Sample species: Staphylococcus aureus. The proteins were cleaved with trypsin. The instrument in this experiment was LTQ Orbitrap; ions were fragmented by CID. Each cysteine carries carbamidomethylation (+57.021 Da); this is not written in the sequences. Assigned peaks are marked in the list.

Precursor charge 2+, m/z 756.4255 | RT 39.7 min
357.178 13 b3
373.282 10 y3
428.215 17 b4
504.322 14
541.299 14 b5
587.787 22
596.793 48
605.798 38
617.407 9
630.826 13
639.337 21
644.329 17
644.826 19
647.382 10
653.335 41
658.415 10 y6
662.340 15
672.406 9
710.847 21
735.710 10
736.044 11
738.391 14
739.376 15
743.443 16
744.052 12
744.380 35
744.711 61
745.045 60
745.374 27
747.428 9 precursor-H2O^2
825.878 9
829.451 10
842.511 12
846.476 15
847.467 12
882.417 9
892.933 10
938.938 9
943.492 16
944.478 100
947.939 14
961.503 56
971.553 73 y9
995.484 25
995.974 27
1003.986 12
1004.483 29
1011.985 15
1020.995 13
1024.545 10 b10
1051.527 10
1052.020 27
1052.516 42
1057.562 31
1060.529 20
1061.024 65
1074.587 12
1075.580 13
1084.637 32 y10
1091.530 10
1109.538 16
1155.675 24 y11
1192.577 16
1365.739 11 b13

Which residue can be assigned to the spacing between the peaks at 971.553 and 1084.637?
A residue mass of 113.084, that of leucine or isoleucine (L/I), matches the observed gap of 113.084.

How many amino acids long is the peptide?
Its length is 14 residues.

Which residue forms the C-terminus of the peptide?
K, that is, lysine.

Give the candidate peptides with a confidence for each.
NELAIGQQGLDLLK, high

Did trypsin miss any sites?
Missed cleavages: none.